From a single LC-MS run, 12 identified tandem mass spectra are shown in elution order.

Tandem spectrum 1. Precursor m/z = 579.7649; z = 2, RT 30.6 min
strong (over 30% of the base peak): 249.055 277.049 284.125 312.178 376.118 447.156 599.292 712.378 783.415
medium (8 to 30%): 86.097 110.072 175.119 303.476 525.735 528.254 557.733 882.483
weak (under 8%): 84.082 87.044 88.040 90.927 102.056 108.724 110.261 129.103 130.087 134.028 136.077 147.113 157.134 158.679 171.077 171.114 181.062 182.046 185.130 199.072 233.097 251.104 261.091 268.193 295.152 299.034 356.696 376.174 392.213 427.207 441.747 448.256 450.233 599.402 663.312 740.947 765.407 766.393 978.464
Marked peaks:
86.097: imm. L/I
88.040: a1+
110.072: imm. H
157.134: int. AI-CO
171.114: int. VA
175.119: y1+
185.130: int. AI
233.097: int. C[+58.0055]V-CO
249.055: a2+
261.091: int. C[+58.0055]V
277.049: b2+
295.152: y2-NH3+
312.178: y2+
356.696: y6++
376.118: b3+
392.213: y7++
427.207: y3+
441.747: y8++
447.156: b4+
528.254: y4+
599.292: y5+
712.378: y6+
765.407: y7-H2O+
766.393: y7-NH3+
783.415: y7+
882.483: y8+
Proposed peptide: DC[+58.0055]VAIATDHR 0.90

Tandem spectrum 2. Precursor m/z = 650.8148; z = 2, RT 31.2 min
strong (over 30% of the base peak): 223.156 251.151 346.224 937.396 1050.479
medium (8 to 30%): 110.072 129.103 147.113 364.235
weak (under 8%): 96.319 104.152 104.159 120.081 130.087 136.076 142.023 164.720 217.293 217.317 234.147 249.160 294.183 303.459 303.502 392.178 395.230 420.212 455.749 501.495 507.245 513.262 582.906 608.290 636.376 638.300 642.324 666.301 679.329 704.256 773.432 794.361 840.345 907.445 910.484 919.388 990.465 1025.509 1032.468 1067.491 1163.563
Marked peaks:
110.072: imm. H
129.103: y1-H2O+
130.087: y1-NH3+
147.113: y1+
223.156: a2+
234.147: y2+
251.151: b2+
346.224: b3-H2O+
364.235: b3+
420.212: y4+
507.245: y5+
608.290: y6+
679.329: y7+
840.345: y8+
919.388: y9-H2O+
937.396: y9+
1032.468: y10-H2O+
1050.479: y10+
1067.491: b10+
1163.563: y11+
Proposed peptide: HLIPC[+58.0055]ATSGESK 0.90

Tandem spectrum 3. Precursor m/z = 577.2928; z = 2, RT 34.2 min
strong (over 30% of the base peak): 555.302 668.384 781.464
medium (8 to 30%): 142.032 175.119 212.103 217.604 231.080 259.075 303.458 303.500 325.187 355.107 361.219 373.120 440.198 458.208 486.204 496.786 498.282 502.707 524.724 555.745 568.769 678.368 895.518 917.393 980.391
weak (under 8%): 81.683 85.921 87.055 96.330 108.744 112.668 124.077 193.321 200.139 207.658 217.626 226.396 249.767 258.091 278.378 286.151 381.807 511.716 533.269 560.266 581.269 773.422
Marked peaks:
87.055: imm. N
175.119: y1+
212.103: int. PN
231.080: a2+
259.075: b2+
325.187: int. PNL
355.107: b3-H2O+
361.219: y3+
373.120: b3+
458.208: a4+
486.204: b4+
496.786: y9++
498.282: y4+
555.302: y5+
568.769: prec-NH3++
581.269: b5-H2O+
668.384: y6+
781.464: y7+
895.518: y8+
Proposed peptide: C[+58.0055]PNLIGHVSR 0.90

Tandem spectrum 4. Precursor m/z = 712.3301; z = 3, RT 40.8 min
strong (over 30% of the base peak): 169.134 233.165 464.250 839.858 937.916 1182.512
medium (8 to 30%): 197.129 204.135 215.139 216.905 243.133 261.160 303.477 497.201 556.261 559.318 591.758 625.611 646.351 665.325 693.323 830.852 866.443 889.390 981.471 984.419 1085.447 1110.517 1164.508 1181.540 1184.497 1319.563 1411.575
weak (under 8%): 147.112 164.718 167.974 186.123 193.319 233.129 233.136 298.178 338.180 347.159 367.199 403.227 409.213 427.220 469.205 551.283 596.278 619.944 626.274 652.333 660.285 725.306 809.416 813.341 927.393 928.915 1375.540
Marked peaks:
147.112: y1+
169.134: int. PV-CO
186.123: y2-H2O+
197.129: int. PV
204.135: y2+
233.165: a2+
261.160: b2+
298.178: int. PVT
367.199: y3+
427.220: int. PVTE
464.250: y4+
497.201: int. TEEH
551.283: y5+
556.261: int. PVTEE
591.758: y11++
625.611: y17+++
652.333: y6+
660.285: y12++
693.323: int. PVTEEH
813.341: y7+
830.852: y15-H2O++
839.858: y15++
889.390: y16++
927.393: y8+
928.915: y17-H2O++
937.916: y17++
984.419: y9+
1085.447: y10+
1164.508: y11-H2O+
1182.512: y11+
1319.563: y12+
Proposed peptide: FLPVTEEHPTGNC[+58.0055]TSPYGK 0.90

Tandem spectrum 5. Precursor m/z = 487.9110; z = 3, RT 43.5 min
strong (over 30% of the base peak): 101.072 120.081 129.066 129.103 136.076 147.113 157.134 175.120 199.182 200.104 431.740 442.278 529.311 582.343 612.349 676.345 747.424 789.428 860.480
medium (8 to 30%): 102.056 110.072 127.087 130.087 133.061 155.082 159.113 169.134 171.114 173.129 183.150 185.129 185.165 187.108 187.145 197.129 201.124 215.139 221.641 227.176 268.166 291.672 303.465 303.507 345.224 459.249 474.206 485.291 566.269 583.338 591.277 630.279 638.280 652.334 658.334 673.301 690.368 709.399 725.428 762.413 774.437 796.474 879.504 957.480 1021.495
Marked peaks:
101.072: a2+
129.066: b2+
175.120: y1+
200.104: b3+
221.641: y4++
268.166: int. PAV
345.224: y3+
442.278: y4+
474.206: int. ALQC[+58.0055]
529.311: y5+
566.269: y10-H2O++
612.349: y6-CH4SO+
658.334: y6-H2O+
673.301: b7+
676.345: y6+
725.428: y7-CH4SO+
789.428: y7+
796.474: y8-CH4SO+
860.480: y8+
957.480: y9-CH4SO+
1021.495: y9+
Proposed peptide: GAALQC[+58.0055]AIM[+15.9949]SPAVR 0.90

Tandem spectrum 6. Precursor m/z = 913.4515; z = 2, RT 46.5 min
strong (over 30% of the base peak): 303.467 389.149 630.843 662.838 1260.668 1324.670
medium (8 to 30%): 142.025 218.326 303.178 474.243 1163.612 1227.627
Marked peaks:
303.178: y2+
389.149: b4+
630.843: y11-CH4SO++
662.838: y11++
1163.612: y10-CH4SO+
1227.627: y10+
1260.668: y11-CH4SO+
1324.670: y11+
Proposed peptide: GC[+58.0055]IGLPPISHM[+15.9949]TLEQR 0.90

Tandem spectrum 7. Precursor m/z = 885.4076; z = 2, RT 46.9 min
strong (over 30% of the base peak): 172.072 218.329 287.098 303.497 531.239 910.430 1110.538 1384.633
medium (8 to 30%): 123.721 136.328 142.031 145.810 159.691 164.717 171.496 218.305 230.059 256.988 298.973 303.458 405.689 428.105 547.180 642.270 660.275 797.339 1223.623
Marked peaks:
172.072: b2+
287.098: b3+
531.239: y5+
547.180: b5+
642.270: y6-H2O+
660.275: b6+
797.339: y7+
910.430: y8+
1110.538: b10+
1223.623: y11+
1384.633: y12+
Proposed peptide: NGDVC[+58.0055]ISILHEPGDDK 0.90

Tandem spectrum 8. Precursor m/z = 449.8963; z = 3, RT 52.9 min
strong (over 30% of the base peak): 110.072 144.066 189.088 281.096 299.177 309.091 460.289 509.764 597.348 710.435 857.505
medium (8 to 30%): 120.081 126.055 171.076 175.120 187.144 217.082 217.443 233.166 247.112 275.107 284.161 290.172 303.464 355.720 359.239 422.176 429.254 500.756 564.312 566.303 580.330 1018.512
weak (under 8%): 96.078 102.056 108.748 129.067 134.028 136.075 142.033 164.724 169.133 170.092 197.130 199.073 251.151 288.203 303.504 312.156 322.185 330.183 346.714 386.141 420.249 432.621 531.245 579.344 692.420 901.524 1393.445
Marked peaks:
110.072: imm. H
120.081: imm. F
175.120: y1+
189.088: a2+
199.073: b2-H2O+
217.082: b2+
247.112: int. IC[+58.0055]-CO
251.151: int. LH
275.107: int. IC[+58.0055]
281.096: int. C[+58.0055]F-CO
288.203: y2+
290.172: y5-H2O++
299.177: y5++
309.091: int. C[+58.0055]F
312.156: b3-H2O+
346.714: y6-H2O++
355.720: y6++
359.239: y3+
420.249: y7-H2O++
422.176: int. IC[+58.0055]F
429.254: y7++
460.289: y4+
500.756: y8-H2O++
509.764: y8++
566.303: y9++
579.344: y5-H2O+
597.348: y5+
692.420: y6-H2O+
710.435: y6+
857.505: y7+
1018.512: y8+
Proposed peptide: DTIC[+58.0055]FLHTALR 0.90

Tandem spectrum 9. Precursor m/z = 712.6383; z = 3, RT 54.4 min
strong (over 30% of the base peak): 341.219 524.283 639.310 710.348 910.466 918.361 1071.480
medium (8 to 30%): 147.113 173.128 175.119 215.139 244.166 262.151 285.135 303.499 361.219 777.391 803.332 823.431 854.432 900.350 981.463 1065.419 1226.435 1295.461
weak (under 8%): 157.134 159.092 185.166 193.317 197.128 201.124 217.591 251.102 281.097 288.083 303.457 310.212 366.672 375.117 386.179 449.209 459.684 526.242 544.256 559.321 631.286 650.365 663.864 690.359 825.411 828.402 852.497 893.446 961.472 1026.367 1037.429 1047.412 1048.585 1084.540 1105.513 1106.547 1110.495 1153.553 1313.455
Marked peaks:
173.128: int. SL-CO
175.119: y1+
201.124: int. SL
262.151: y2+
285.135: b2+
288.083: int. GDD
361.219: y3+
375.117: int. SGDD
386.179: b3+
459.684: b9++
524.283: y4+
526.242: b5-H2O+
544.256: b5+
631.286: b6+
639.310: y5+
710.348: y6+
803.332: b8+
823.431: y7+
893.446: y8-NH3+
900.350: b9-H2O+
910.466: y8+
918.361: b9+
1037.429: a10+
1047.412: b10-H2O+
1065.419: b10+
1071.480: y9+
1226.435: b11+
1295.461: b12-H2O+
Proposed peptide: FHTSASGDDFC[+58.0055]SLADYVSR 0.90

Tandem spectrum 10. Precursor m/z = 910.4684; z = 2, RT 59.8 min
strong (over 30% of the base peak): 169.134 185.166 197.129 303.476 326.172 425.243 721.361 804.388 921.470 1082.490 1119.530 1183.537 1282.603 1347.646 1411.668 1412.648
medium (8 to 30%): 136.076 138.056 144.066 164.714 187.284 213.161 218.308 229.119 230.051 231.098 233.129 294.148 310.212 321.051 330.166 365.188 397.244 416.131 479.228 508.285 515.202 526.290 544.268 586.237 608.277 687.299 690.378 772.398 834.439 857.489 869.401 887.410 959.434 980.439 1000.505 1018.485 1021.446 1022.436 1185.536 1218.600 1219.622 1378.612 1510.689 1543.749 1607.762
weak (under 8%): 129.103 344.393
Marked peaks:
129.103: y1-H2O+
185.166: a2+
213.161: b2+
294.148: y2+
310.212: b3+
326.172: int. PVE
330.166: int. EVT
365.188: y3+
425.243: int. VPVE
479.228: y4+
526.290: int. PVEVT
608.277: y5+
687.299: int. PVEVTC[+58.0055]
721.361: y6+
804.388: y14++
834.439: y7+
921.470: y8+
1018.485: y9-CH4SO+
1082.490: y9+
1119.530: y10-CH4SO+
1183.537: y10+
1218.600: y11-CH4SO+
1282.603: y11+
1347.646: y12-CH4SO+
1411.668: y12+
1510.689: y13+
1607.762: y14+
Proposed peptide: IVPVEVTC[+58.0055]SLLENAM[+15.9949]K 0.90

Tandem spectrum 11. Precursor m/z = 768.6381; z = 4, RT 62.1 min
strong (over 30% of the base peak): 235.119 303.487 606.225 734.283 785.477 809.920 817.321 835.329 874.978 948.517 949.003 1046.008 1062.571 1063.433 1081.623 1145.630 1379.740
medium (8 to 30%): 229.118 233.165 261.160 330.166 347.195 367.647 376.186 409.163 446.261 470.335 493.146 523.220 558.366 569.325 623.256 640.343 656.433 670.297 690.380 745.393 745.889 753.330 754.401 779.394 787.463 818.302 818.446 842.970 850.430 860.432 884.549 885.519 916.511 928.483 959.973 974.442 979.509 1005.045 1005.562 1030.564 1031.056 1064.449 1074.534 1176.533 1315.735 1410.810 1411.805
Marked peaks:
229.118: int. ID
233.165: int. LF-CO
235.119: int. PH
261.160: int. LF
330.166: y3-NH3+
347.195: y3+
376.186: int. DLF
446.261: y4+
493.146: b4+
606.225: b5+
690.380: y13++
734.283: b6+
745.393: y14-H2O++
745.889: y14-NH3++
754.401: y14++
779.394: y7+
809.920: y15-NH3++
817.321: b7-H2O+
818.302: b7-NH3+
835.329: b7+
842.970: y16-CH4SO++
850.430: y8+
874.978: y16++
916.511: y17-CH4SO++
948.517: y17++
1005.045: y18++
1030.564: y10-H2O+
1062.571: y19++
1063.433: b9+
1081.623: y11-CH4SO+
1145.630: y11+
1176.533: b10+
1315.735: y13-CH4SO+
1379.740: y13+
Proposed peptide: M[+15.9949]PSC[+58.0055]LQTIDLFLQQPHPVVASM[+15.9949]VVAEK 0.90

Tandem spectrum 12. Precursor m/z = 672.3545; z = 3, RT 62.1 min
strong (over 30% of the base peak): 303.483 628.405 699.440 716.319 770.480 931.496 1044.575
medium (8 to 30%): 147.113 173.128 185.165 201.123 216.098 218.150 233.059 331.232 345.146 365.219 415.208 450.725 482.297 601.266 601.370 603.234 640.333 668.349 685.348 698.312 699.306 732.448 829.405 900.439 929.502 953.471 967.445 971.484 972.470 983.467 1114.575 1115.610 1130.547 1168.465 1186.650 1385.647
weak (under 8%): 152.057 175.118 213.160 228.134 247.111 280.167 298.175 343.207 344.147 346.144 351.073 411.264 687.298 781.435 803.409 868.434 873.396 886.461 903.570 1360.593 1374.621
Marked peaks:
147.113: y1+
185.165: int. VL-CO
201.123: y2-NH3+
213.160: int. VL
216.098: b2+
218.150: y2+
228.134: int. GGL
233.059: int. C[+58.0055]A
280.167: int. PTV-H2O
298.175: int. PTV
331.232: y3+
345.146: b3+
346.144: int. AIC[+58.0055]
482.297: int. PTVLA
603.234: b7+
628.405: y6+
698.312: b8-H2O+
699.306: b8-NH3+
699.440: y7+
716.319: b8+
770.480: y8+
829.405: b9+
900.439: b10+
931.496: y9+
953.471: b11-H2O+
971.484: b11+
1044.575: y10+
1115.610: y11+
1186.650: y12+
Proposed peptide: SQESGGGLIAAIC[+58.0055]AAPTVLAK 0.90

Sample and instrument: Organism of origin: Drosophila melanogaster. Sample details: material: cultured cells; medium: Schneider's Drosophila medium; time: 48 h. For digestion, trypsin was used. Fragmentation was carried out by HCD, with Q Exactive HF as the instrument.